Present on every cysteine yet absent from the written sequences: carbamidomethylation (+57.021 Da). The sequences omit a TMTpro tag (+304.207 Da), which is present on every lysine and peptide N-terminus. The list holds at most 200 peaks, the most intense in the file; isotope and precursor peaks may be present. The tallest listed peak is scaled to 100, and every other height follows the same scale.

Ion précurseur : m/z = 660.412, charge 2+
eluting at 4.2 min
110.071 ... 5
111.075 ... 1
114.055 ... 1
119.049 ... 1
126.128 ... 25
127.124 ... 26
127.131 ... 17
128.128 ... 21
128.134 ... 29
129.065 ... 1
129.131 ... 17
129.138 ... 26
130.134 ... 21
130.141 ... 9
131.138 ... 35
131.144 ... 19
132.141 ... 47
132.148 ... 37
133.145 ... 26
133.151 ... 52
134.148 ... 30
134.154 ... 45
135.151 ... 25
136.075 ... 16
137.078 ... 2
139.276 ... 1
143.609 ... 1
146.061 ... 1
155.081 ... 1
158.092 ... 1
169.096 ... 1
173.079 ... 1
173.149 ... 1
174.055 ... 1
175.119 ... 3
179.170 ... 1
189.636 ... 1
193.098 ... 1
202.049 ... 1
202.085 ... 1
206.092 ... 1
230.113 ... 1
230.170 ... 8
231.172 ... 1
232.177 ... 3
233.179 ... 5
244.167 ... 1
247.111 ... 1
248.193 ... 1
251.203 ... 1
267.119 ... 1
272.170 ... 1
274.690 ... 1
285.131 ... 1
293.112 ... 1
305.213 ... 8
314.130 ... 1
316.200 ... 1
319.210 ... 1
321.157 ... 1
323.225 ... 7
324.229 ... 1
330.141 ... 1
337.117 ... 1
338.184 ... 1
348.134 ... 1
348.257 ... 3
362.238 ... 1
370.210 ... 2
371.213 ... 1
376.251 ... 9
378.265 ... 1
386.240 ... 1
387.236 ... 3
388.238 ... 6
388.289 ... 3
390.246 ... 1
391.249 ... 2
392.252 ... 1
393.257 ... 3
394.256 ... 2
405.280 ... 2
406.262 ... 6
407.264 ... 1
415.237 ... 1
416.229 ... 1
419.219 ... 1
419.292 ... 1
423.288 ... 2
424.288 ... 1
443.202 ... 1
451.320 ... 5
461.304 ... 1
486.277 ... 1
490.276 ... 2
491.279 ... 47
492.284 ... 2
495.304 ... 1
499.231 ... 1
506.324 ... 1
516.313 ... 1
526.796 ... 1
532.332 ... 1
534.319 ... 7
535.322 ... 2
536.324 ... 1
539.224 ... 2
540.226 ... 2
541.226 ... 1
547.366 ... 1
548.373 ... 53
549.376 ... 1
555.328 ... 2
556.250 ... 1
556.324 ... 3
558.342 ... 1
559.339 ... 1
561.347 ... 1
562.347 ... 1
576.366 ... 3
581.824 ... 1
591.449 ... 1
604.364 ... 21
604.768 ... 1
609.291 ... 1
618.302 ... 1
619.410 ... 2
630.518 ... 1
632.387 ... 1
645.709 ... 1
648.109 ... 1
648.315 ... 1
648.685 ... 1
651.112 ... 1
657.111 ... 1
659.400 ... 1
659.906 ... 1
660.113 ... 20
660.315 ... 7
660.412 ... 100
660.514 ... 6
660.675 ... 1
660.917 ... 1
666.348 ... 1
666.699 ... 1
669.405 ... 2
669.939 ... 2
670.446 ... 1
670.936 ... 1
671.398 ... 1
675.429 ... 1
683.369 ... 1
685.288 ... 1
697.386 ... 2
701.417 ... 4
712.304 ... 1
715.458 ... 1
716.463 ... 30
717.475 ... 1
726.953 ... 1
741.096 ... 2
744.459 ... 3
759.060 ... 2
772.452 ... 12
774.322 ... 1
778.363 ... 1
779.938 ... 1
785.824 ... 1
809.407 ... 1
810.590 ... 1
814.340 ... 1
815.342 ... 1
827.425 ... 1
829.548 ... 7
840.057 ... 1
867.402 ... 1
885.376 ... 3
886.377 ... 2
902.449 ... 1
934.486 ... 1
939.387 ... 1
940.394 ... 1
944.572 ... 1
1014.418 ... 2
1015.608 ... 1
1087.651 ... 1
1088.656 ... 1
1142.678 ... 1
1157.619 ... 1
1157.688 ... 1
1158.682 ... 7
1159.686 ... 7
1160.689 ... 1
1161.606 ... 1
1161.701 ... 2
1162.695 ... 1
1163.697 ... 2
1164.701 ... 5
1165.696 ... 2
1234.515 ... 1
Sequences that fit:
  ADIPAPK, firm
Modified residues: only the fixed ones
Molecular formula: C48[13C]14H104N10[15N]4O16
Bonds covered: 6 of 6
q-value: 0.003
Protein: Alpha-aminoadipic semialdehyde dehydrogenase (ALDH7A1, P49419)
Species: Homo sapiens
Observed mass: 1318.809 Da
Termini: one end was not made by the enzyme
Residues whose order the peaks leave open: none
Labelled peaks: 660.412 precursor^2+ | 548.373 y2 | 133.151 tag reporter | 132.141 tag reporter | 491.279 b2 | 134.154 tag reporter | 132.148 tag reporter | 131.138 tag reporter | 716.463 y4 | 134.148 tag reporter | 128.134 tag reporter | 127.124 tag reporter | 129.138 tag reporter | 133.145 tag reporter | 126.128 tag reporter | 135.151 tag reporter | 128.128 tag reporter | 604.364 b3 | 130.134 tag reporter | 131.144 tag reporter | 127.131 tag reporter | 129.131 tag reporter | 772.452 b5 | 376.251 b1 | 130.141 tag reporter | 305.213 tag ion | 829.548 y5 | 451.320 y1 | 701.417 b4 | 576.366 a3 | 744.459 a5 | 348.257 a1 | 619.410 y3 | 492.284 b2 M+1 | 549.376 y2 M+1 | 169.096 int PA | 944.572 y6 | 660.917 precursor^2+ M+1

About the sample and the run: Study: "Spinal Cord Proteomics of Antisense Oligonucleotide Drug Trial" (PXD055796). organism=Homo sapiens. Recorded for this sample: run type: fraction series; material: spinal cord tissue; extract: high-pH reversed-phase peptide fraction; fraction: 86. Digested with trypsin. The measurements used Orbitrap Astral as the mass spectrometer and HCD for fragmentation.